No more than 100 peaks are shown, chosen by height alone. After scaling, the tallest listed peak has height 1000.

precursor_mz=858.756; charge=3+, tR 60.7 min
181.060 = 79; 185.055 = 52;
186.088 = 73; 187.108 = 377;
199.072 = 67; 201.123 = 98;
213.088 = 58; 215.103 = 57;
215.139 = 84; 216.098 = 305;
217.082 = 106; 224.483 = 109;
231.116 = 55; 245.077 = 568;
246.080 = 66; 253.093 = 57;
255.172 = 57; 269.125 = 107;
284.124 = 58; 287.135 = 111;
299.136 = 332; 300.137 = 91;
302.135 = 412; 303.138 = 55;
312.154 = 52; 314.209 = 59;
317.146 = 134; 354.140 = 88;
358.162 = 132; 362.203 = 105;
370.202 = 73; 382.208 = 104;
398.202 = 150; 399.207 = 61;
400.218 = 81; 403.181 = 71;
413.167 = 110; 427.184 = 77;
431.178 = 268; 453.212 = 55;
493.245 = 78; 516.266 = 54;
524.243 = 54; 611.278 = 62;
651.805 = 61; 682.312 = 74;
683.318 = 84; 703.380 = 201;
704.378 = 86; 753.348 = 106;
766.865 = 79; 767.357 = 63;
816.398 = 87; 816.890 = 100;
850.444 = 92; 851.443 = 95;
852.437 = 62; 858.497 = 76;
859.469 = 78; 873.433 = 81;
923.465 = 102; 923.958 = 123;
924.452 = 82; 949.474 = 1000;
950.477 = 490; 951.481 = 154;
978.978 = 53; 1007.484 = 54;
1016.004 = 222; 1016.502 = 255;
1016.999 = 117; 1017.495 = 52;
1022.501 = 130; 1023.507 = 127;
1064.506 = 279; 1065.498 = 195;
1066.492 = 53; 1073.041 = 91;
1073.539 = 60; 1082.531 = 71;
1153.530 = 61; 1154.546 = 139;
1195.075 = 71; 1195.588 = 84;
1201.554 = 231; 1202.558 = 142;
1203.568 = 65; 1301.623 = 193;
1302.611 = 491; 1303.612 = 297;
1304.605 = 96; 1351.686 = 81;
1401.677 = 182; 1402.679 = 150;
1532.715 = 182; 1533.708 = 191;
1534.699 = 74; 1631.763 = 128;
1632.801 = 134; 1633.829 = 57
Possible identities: {"SVDELGQTIVMVTHDPVAASYADR": "99%"}
Chemical formula: C110H176N30O39S
Theoretical neutral mass: 2573.2432 Da
Share of listed intensity explained: 65%
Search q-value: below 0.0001
Protein: ABC transporter ATP-binding protein (OGH68_14380, A0ABY6I6B7)
Protein positions: 204-227
Species: Streptomyces peucetius
Fragment assignments: 186.09 [internal-GQ], 187.11 [b2], 201.12 [internal-VT], 213.09 [internal-DP], 215.10 [internal-VD], 215.14 [internal-TI], 217.08 [internal-DE-28], 231.12 [internal-VM], 245.08 [internal-DE], 246.08 [internal-DE isotope], 253.09 [internal-HD], 269.13 [internal-GQT-18], 284.12 [b3-18], 287.14 [internal-GQT], 302.14 [b3], 303.14 [b3 isotope], 312.15 [internal-DPV], 314.21 [internal-TIV], 354.14 [internal-THD], 358.16 [internal-DEL], 400.22 [internal-LGQT], 403.18 [a4], 413.17 [b4-18], 431.18 [b4], 453.21 [internal-VTHD], 524.24 [y4], 611.28 [y5], 651.81 [y12^2+], 682.31 [y6], 753.35 [y7], 766.87 [y14^2+], 816.40 [y15^2+], 923.47 [y17^2+], 949.47 [y9], 950.48 [y9 isotope], 951.48 [y9 2nd isotope], 978.98 [y18-17^2+], 1007.48 [y19-17^2+], 1016.00 [y19^2+], 1016.50 [y19^2+ isotope], 1017.00 [y19^2+ 2nd isotope], 1017.50 [y19^2+ 3rd isotope], 1064.51 [y10], 1201.55 [y11], 1202.56 [y11 isotope], 1203.57 [y11 2nd isotope], 1302.61 [y12], 1303.61 [y12 isotope], 1304.61 [y12 2nd isotope], 1401.68 [y13], 1402.68 [y13 isotope], 1532.72 [y14], 1533.71 [y14 isotope], 1534.70 [y14 2nd isotope], 1631.76 [y15]

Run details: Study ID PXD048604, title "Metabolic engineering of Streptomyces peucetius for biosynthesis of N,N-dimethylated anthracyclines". Sampled organism(s): Streptomyces peucetius subsp. caesius. Digestion was done with trypsin. Instrument used: Q Exactive HF. Fragmentation used: HCD.